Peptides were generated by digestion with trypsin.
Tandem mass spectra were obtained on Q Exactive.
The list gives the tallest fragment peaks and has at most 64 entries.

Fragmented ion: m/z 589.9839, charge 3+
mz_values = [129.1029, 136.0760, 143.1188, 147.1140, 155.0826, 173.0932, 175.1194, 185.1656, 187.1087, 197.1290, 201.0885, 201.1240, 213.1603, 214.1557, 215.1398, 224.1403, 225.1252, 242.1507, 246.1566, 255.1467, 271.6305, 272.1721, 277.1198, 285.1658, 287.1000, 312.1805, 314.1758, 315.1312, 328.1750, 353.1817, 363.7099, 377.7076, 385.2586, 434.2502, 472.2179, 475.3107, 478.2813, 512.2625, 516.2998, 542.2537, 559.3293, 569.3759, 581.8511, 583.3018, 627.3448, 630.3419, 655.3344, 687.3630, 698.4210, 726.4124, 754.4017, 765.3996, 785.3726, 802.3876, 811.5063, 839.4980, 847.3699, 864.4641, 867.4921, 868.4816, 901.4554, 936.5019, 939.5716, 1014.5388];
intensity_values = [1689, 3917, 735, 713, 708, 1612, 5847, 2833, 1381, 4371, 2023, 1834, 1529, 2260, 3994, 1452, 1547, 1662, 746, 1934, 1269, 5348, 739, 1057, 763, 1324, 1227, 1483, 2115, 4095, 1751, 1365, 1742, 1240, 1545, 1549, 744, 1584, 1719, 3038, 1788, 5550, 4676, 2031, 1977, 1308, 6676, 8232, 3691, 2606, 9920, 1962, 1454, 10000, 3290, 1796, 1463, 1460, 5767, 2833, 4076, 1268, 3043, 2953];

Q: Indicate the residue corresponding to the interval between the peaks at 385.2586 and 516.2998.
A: The spacing comes out at 131.0412. That corresponds to methionine (M), residue mass 131.0405.

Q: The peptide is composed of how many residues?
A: Length: 15 residues.

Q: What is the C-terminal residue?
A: R, that is, arginine.

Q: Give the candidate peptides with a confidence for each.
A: QRPC(cam)LVLVDGNMLPR
Confidence in the match: 0.99
Runners-up: none found

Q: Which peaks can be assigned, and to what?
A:
175.1194,y1
185.1656,internal-LV-CO
213.1603,internal-LV
255.1467,y2-NH3
271.6305,b4++
272.1721,y2
285.1658,b2
287.1000,internal-DGN
328.1750,b5++
377.7076,b6++
385.2586,y3
434.2502,b7++
516.2998,y4
542.2537,b4
627.3448,a5
630.3419,y5
655.3344,b5
687.3630,y6
726.4124,a6
754.4017,b6
785.3726,y7-NH3
802.3876,y7
839.4980,a7
867.4921,b7
901.4554,y8
1014.5388,y9

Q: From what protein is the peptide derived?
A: Ribonuclease HII (rnhB, A1B3V0), residues 107 to 121.

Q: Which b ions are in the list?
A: b2, b4, b5, b6 and b7.

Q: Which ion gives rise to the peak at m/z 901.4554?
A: At m/z 901.4554: y8, corresponding to the last 8 residues (VDGNMLPR), charge 1+.

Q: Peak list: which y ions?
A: y1, y2, y3, y4, y5, y6, y7, y8 and y9.